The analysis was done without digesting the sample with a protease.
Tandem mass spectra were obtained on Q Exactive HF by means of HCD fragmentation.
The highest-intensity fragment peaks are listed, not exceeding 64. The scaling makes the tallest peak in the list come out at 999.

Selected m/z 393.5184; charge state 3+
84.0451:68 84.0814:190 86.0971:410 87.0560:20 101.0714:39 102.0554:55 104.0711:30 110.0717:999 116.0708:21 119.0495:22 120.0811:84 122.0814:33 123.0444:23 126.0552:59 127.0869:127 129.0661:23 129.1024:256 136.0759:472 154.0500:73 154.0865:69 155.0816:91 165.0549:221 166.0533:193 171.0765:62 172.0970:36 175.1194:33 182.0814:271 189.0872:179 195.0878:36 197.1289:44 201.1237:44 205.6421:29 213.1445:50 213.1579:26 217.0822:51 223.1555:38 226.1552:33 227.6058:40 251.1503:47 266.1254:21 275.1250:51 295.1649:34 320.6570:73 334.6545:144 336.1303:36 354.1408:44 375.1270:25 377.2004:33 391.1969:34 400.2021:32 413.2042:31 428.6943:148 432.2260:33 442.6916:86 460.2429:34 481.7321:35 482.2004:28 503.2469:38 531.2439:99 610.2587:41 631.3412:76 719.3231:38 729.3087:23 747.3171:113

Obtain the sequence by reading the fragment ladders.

The neutral mass of the precursor (m/z 393.5184, 3+) is 1177.533 Da.

Stepping through the y ions from the C-terminus, beginning from water plus a proton (19.018):
y1 182.0814: +163.0636 = Y
y2 295.1649: +113.0835 = L/I
y3 432.2260: +137.0611 = H
Last y ion to whole peptide (MH+): 746.31 = residues left unassigned

b-ion ladder, read starting at the N-terminus, from a single proton (1.007):
b2 217.0822: +216.0749 = a gap consistent with C + L/I, or D + T, or E + S
b3 354.1408: +137.0586 = H
b? 482.2004: +128.0596 = a gap consistent with Q, or A + G
b? 610.2587: +128.0583 = Q
b? 747.3171: +137.0584 = H
MH+ - H2O - last b ion: 413.21 = residues left unassigned

What the steps support is [216.0749]H[128.0596]QHHLY; they leave the rest open. I and L are not distinguished.

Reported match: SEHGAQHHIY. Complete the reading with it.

SE accounts for the 216.0749 gap (calc. 216.075).
GA accounts for the 128.0596 gap (calc. 128.059).
Total: 1177.526 Da calculated, 1177.533 Da from the precursor.

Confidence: 0.99
Fragment ions: 110.07 H immonium, 136.08 Y immonium, 86.10 L/I immonium, 182.08 y1, 189.09 a2, 747.32 b7, 442.69 b8^2, 84.05 E-18 immonium, 102.06 E immonium, 217.08 b2, 275.13 internal HH, 251.15 internal HI, 354.14 b3, 610.26 b6, 101.07 Q immonium, 223.16 internal HI-28, 719.32 a7, 336.13 b3-18, 195.09 internal HG, 481.73 y8^2, 295.16 y2, 432.23 y3, 413.20 y7^2, 482.20 b5, 729.31 b7-18, 129.07 internal GA, 266.13 internal QH